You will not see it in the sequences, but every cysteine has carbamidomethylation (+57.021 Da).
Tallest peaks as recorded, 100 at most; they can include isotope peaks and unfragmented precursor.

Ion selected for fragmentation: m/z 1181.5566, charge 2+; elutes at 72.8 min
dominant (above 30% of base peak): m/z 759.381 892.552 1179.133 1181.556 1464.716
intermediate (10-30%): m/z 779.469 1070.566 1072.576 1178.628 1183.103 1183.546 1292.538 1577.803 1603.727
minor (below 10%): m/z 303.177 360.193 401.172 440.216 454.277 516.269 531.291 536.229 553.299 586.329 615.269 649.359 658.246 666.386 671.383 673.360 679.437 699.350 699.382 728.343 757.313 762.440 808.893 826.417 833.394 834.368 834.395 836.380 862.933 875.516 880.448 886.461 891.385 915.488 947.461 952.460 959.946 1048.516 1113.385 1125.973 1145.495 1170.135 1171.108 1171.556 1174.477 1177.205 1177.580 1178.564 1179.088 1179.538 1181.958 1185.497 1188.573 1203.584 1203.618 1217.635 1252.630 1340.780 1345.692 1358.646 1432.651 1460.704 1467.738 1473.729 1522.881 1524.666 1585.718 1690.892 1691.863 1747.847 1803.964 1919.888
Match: DVIDGDLCEQFPTLPMDLQR
Match confidence: 90%
Monoisotopic mass: 2361.0981 Da
Matched intensity: 31%
Neutral mass: 2361.099 Da
Order taken from the database: D1-D4, G5-D6, C8-E9, P12-L14, P15-M16, D17-L18, Q19-R20
Matched peaks:
y2: 303.177
y4: 531.291
b6: 615.269
b7: 728.343
y6: 759.381
y9: 1070.566
precursor 2+: 1181.556
y10: 1217.635
b11: 1292.538
y11: 1345.692
b14-H2O: 1585.718
b14: 1603.727
y14: 1747.847
y16: 1919.888

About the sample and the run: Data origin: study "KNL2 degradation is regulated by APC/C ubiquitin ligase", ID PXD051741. Sample: Arabidopsis thaliana. The sample: extract: IgG bead affinity purification, in-gel tryptic digest. Peptides were produced with trypsin as the protease. The instrument in this experiment was maXis.